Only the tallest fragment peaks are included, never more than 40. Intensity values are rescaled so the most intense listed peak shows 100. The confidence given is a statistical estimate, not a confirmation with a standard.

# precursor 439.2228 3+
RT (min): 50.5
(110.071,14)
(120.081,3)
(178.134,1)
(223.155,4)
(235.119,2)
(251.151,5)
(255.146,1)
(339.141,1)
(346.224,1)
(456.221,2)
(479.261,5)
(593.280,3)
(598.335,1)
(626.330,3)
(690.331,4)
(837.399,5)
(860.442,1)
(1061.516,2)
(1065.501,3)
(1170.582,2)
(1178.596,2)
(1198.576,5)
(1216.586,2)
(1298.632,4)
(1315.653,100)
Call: HLLDFPHSNHV (0.99)
PTMs: none; Monoisotopic mass: 1314.6469 Da; Precursor error: -0.3 ppm; Explained intensity: 93%; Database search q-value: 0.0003; Precursor neutral mass: 1314.647 Da; Order not shown by the fragments: L3-D4, S8-N9
Marked peaks: 1315.653 = prec, 110.071 = imm H, 1198.576 = b10, 479.261 = b4, 251.151 = b2, 837.399 = y7, 223.155 = a2, 690.331 = y6, 626.330 = b5, 593.280 = y5, 120.081 = imm F, 1178.596 = y10, 1170.582 = a10, 456.221 = y4, 1061.516 = b9, 860.442 = b7, 346.224 = b3-H2O, 598.335 = a5, 255.146 = y2, 339.141 = internal HSN

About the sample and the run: Biological source: Homo sapiens. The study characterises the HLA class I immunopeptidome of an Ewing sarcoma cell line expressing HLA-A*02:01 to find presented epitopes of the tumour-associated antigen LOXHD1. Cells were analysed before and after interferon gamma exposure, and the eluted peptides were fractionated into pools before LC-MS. The sample: run type: fraction series; strain: SK-N-MC expressing HLA-A*02:01; material: cells; health: Ewing sarcoma; treatment: untreated; extract: HLA class I peptides (bb7.2 immunoprecipitation); fraction: 1. Digestion protocol: none (no protease). Spectra were acquired on Orbitrap Fusion.